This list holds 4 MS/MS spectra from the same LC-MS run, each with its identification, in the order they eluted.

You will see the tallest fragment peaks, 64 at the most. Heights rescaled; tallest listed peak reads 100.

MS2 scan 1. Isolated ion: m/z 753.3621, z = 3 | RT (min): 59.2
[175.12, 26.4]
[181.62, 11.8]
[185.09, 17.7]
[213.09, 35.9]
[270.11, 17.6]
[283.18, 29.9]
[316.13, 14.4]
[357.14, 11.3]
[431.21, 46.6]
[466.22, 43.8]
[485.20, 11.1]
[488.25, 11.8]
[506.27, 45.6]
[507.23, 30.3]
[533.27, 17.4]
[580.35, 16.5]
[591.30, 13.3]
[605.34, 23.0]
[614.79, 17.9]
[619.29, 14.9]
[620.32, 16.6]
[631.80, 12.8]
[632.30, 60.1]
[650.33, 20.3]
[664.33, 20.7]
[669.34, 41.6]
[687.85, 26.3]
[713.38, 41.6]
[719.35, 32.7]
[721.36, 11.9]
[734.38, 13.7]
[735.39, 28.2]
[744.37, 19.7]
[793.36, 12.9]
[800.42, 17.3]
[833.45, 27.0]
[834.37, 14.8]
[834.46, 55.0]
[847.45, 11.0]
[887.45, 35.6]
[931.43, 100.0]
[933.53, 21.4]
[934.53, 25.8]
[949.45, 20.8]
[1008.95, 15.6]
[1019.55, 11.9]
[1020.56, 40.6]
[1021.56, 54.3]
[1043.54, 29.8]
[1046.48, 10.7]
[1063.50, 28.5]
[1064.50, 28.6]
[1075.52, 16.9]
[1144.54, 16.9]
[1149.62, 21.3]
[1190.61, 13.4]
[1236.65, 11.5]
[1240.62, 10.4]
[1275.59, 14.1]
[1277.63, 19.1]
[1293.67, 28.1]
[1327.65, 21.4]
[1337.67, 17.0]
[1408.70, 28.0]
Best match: LKEEFQHAMGGVPDWAETGR
Estimated confidence: 90%
Also possible: none close
Formula: C99H148N28O31S
Peak identities:
[175.12, 26.4] = y1
[181.62, 11.8] = ?
[185.09, 17.7] = ?
[213.09, 35.9] = ?
[270.11, 17.6] = ?
[283.18, 29.9] = ?
[316.13, 14.4] = ?
[357.14, 11.3] = ?
[431.21, 46.6] = ?
[466.22, 43.8] = y8++
[485.20, 11.1] = ?
[488.25, 11.8] = ?
[506.27, 45.6] = ?
[507.23, 30.3] = y9-NH3++
[533.27, 17.4] = y5
[580.35, 16.5] = ?
[591.30, 13.3] = ?
[605.34, 23.0] = ?
[614.79, 17.9] = b11++
[619.29, 14.9] = ?
[620.32, 16.6] = ?
[631.80, 12.8] = ?
[632.30, 60.1] = ?
[650.33, 20.3] = ?
[664.33, 20.7] = b12++
[669.34, 41.6] = ?
[687.85, 26.3] = ?
[713.38, 41.6] = ?
[719.35, 32.7] = y6
[721.36, 11.9] = ?
[734.38, 13.7] = ?
[735.39, 28.2] = ?
[744.37, 19.7] = ?
[793.36, 12.9] = ?
[800.42, 17.3] = ?
[833.45, 27.0] = ?
[834.37, 14.8] = y7
[834.46, 55.0] = ?
[847.45, 11.0] = ?
[887.45, 35.6] = ?
[931.43, 100.0] = y8
[933.53, 21.4] = ?
[934.53, 25.8] = ?
[949.45, 20.8] = ?
[1008.95, 15.6] = y18++
[1019.55, 11.9] = ?
[1020.56, 40.6] = ?
[1021.56, 54.3] = ?
[1043.54, 29.8] = ?
[1046.48, 10.7] = ?
[1063.50, 28.5] = ?
[1064.50, 28.6] = ?
[1075.52, 16.9] = ?
[1144.54, 16.9] = y11
[1149.62, 21.3] = ?
[1190.61, 13.4] = ?
[1236.65, 11.5] = ?
[1240.62, 10.4] = ?
[1275.59, 14.1] = y12
[1277.63, 19.1] = ?
[1293.67, 28.1] = ?
[1327.65, 21.4] = b12
[1337.67, 17.0] = ?
[1408.70, 28.0] = ?
Likely also present: EGIC[+57.0215]GSC[+57.0215]AMNINGGNTLAC[+57.0215]TR [z=3] - 620.32 y5 | 721.36 y6 | 949.45 y9 | 1063.50 y10

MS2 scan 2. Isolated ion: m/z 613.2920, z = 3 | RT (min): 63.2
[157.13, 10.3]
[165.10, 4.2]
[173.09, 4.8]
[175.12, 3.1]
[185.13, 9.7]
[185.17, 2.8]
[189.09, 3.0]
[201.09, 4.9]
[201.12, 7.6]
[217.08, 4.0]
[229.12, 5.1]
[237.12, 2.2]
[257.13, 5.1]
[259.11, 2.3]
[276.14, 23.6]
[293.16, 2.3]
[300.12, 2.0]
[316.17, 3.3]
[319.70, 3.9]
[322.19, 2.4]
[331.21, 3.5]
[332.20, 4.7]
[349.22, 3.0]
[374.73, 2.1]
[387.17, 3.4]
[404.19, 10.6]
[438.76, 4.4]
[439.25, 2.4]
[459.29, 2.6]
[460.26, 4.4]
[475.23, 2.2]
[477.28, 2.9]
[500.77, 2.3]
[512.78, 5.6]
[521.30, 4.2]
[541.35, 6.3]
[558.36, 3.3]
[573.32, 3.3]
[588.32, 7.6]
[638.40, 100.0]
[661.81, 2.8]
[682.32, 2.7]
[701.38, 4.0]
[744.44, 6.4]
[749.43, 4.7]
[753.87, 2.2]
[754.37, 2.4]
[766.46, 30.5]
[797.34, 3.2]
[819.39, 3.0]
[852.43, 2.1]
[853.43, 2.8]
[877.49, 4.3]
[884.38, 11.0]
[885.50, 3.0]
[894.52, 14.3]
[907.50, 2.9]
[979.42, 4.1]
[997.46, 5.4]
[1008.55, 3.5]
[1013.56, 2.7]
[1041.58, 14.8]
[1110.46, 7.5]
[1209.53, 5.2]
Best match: AEMALLVMDEEEDSKK
Estimated confidence: 90%
Also possible: none close
Formula: C76H128N18O30S2
Peak identities:
[157.13, 10.3] = ?
[165.10, 4.2] = ?
[173.09, 4.8] = a2
[175.12, 3.1] = ?
[185.13, 9.7] = ?
[185.17, 2.8] = ?
[189.09, 3.0] = ?
[201.09, 4.9] = b2
[201.12, 7.6] = ?
[217.08, 4.0] = ?
[229.12, 5.1] = ?
[237.12, 2.2] = ?
[257.13, 5.1] = ?
[259.11, 2.3] = ?
[276.14, 23.6] = ?
[293.16, 2.3] = ?
[300.12, 2.0] = ?
[316.17, 3.3] = ?
[319.70, 3.9] = ?
[322.19, 2.4] = ?
[331.21, 3.5] = ?
[332.20, 4.7] = ?
[349.22, 3.0] = ?
[374.73, 2.1] = ?
[387.17, 3.4] = ?
[404.19, 10.6] = ?
[438.76, 4.4] = ?
[439.25, 2.4] = ?
[459.29, 2.6] = ?
[460.26, 4.4] = ?
[475.23, 2.2] = ?
[477.28, 2.9] = ?
[500.77, 2.3] = ?
[512.78, 5.6] = ?
[521.30, 4.2] = ?
[541.35, 6.3] = ?
[558.36, 3.3] = ?
[573.32, 3.3] = ?
[588.32, 7.6] = ?
[638.40, 100.0] = ?
[661.81, 2.8] = y11++
[682.32, 2.7] = ?
[701.38, 4.0] = ?
[744.44, 6.4] = ?
[749.43, 4.7] = ?
[753.87, 2.2] = y13++
[754.37, 2.4] = y13++ 13C
[766.46, 30.5] = ?
[797.34, 3.2] = ?
[819.39, 3.0] = y14++
[852.43, 2.1] = ?
[853.43, 2.8] = ?
[877.49, 4.3] = ?
[884.38, 11.0] = ?
[885.50, 3.0] = ?
[894.52, 14.3] = ?
[907.50, 2.9] = ?
[979.42, 4.1] = y8
[997.46, 5.4] = ?
[1008.55, 3.5] = ?
[1013.56, 2.7] = ?
[1041.58, 14.8] = ?
[1110.46, 7.5] = y9
[1209.53, 5.2] = y10
Likely also present: AIFQQPPLGVR [z=2] - 175.12 y1 | 185.13 b2 | 331.21 y3 | 332.20 b3 | 460.26 b4 | 541.35 y5 | 588.32 b5 | 638.40 y6 | 766.46 y7 | 894.52 y8 | 1041.58 y9

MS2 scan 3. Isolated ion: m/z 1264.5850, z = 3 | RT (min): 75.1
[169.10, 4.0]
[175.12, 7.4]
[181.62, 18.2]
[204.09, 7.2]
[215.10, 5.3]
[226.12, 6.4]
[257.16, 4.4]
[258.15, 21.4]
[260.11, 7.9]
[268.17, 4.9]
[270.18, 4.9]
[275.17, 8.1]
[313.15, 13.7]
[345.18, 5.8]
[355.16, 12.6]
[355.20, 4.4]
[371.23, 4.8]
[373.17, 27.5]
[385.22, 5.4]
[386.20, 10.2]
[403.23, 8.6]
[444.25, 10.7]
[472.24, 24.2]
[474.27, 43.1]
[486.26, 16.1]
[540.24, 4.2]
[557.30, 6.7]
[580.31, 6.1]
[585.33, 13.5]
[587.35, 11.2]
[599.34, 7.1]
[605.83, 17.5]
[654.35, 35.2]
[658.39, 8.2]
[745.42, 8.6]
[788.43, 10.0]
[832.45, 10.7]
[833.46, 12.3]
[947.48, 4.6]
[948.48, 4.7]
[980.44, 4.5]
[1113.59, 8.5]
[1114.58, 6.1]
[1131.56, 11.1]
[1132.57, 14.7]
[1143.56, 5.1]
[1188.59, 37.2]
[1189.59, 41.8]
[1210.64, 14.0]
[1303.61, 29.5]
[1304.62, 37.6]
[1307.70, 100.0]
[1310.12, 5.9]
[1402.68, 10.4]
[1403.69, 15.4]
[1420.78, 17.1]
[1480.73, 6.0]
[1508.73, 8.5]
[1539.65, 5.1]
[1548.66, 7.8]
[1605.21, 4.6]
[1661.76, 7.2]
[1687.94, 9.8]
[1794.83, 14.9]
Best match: VDTGVILEEGELKDDGEDSEMQVDGPSDSSAIAQQK
Estimated confidence: 90%
Also possible: none close
Formula: C155H251N41O67S
Peak identities:
[169.10, 4.0] = ?
[175.12, 7.4] = ?
[181.62, 18.2] = ?
[204.09, 7.2] = ?
[215.10, 5.3] = b2
[226.12, 6.4] = ?
[257.16, 4.4] = y2-H2O
[258.15, 21.4] = y2-NH3
[260.11, 7.9] = ?
[268.17, 4.9] = ?
[270.18, 4.9] = GVI internal
[275.17, 8.1] = y2
[313.15, 13.7] = ?
[345.18, 5.8] = a4
[355.16, 12.6] = b4-H2O
[355.20, 4.4] = ?
[371.23, 4.8] = ELK internal
[373.17, 27.5] = b4
[385.22, 5.4] = y3-H2O
[386.20, 10.2] = y3-NH3
[403.23, 8.6] = y3
[444.25, 10.7] = a5
[472.24, 24.2] = b5
[474.27, 43.1] = y4
[486.26, 16.1] = ELKD internal
[540.24, 4.2] = ?
[557.30, 6.7] = ?
[580.31, 6.1] = ?
[585.33, 13.5] = b6
[587.35, 11.2] = y5
[599.34, 7.1] = ?
[605.83, 17.5] = ?
[654.35, 35.2] = ?
[658.39, 8.2] = y6
[745.42, 8.6] = y7
[788.43, 10.0] = ?
[832.45, 10.7] = y8
[833.46, 12.3] = ?
[947.48, 4.6] = y9
[948.48, 4.7] = y9 13C
[980.44, 4.5] = ?
[1113.59, 8.5] = ?
[1114.58, 6.1] = ?
[1131.56, 11.1] = y11
[1132.57, 14.7] = y11 13C
[1143.56, 5.1] = ?
[1188.59, 37.2] = y12
[1189.59, 41.8] = y12 13C
[1210.64, 14.0] = ?
[1303.61, 29.5] = y13
[1304.62, 37.6] = y13 13C
[1307.70, 100.0] = ?
[1310.12, 5.9] = ?
[1402.68, 10.4] = y14
[1403.69, 15.4] = y14 13C
[1420.78, 17.1] = ?
[1480.73, 6.0] = ?
[1508.73, 8.5] = ?
[1539.65, 5.1] = ?
[1548.66, 7.8] = ?
[1605.21, 4.6] = ?
[1661.76, 7.2] = ?
[1687.94, 9.8] = ?
[1794.83, 14.9] = ?

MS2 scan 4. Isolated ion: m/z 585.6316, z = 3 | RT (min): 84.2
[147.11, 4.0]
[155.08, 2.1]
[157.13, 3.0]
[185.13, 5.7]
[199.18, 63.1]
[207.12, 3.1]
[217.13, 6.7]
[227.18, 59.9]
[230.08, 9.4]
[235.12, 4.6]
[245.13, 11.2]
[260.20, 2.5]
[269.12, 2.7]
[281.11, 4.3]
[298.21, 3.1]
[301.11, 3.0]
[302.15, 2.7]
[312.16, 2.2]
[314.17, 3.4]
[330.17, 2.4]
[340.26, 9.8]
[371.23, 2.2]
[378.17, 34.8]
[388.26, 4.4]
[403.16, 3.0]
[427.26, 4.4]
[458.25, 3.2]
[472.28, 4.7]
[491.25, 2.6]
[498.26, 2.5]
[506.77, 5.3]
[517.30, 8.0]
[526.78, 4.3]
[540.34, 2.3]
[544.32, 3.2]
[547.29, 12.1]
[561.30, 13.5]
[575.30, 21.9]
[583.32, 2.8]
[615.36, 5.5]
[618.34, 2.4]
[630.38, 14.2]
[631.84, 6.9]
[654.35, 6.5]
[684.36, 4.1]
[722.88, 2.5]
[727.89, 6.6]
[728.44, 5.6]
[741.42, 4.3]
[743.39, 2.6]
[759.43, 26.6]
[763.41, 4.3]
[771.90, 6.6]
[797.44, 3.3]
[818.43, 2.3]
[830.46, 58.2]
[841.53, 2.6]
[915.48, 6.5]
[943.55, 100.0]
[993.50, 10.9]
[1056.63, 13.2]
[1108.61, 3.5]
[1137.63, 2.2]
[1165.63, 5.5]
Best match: DNAFSVKPWFEISSK
Estimated confidence: 90%
Also possible: none close
Formula: C82H119N19O24
Peak identities:
[147.11, 4.0] = y1
[155.08, 2.1] = ?
[157.13, 3.0] = ?
[185.13, 5.7] = ?
[199.18, 63.1] = ?
[207.12, 3.1] = ?
[217.13, 6.7] = ?
[227.18, 59.9] = ?
[230.08, 9.4] = b2
[235.12, 4.6] = ?
[245.13, 11.2] = ?
[260.20, 2.5] = ?
[269.12, 2.7] = ?
[281.11, 4.3] = ?
[298.21, 3.1] = ?
[301.11, 3.0] = b3
[302.15, 2.7] = ?
[312.16, 2.2] = ?
[314.17, 3.4] = ?
[330.17, 2.4] = ?
[340.26, 9.8] = ?
[371.23, 2.2] = ?
[378.17, 34.8] = ?
[388.26, 4.4] = ?
[403.16, 3.0] = ?
[427.26, 4.4] = ?
[458.25, 3.2] = ?
[472.28, 4.7] = ?
[491.25, 2.6] = ?
[498.26, 2.5] = ?
[506.77, 5.3] = ?
[517.30, 8.0] = ?
[526.78, 4.3] = ?
[540.34, 2.3] = ?
[544.32, 3.2] = ?
[547.29, 12.1] = y14+++
[561.30, 13.5] = y9++
[575.30, 21.9] = ?
[583.32, 2.8] = ?
[615.36, 5.5] = ?
[618.34, 2.4] = ?
[630.38, 14.2] = ?
[631.84, 6.9] = ?
[654.35, 6.5] = y11++
[684.36, 4.1] = ?
[722.88, 2.5] = ?
[727.89, 6.6] = y12++
[728.44, 5.6] = ?
[741.42, 4.3] = ?
[743.39, 2.6] = ?
[759.43, 26.6] = ?
[763.41, 4.3] = y13++
[771.90, 6.6] = ?
[797.44, 3.3] = ?
[818.43, 2.3] = ?
[830.46, 58.2] = ?
[841.53, 2.6] = ?
[915.48, 6.5] = ?
[943.55, 100.0] = ?
[993.50, 10.9] = y8
[1056.63, 13.2] = ?
[1108.61, 3.5] = ?
[1137.63, 2.2] = ?
[1165.63, 5.5] = ?
Likely also present: ILLAELEQLK [z=2] - 227.18 b2 | 260.20 y2 | 340.26 b3 | 388.26 y3 | 517.30 y4 | 540.34 b5 | 630.38 y5 | 759.43 y6 | 830.46 y7 | 943.55 y8 | 1056.63 y9

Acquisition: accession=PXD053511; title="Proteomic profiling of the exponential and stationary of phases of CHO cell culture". In terms of species, the sample is from Cricetulus griseus. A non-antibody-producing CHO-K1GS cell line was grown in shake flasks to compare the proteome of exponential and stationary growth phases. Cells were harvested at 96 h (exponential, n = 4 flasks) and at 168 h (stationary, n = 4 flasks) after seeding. Sample conditions: strain: CHO-K1GS (non-antibody producing); material: cell pellet; medium: CD FortiCHO with 4 mM L-glutamine; treatment: cycloheximide before harvest; dose: 100 µg/ml for 5 min; time: 96 h (exponential phase). Digestion enzyme: trypsin. Mass spectrometer: Orbitrap Eclipse. Fragmentation method: HCD.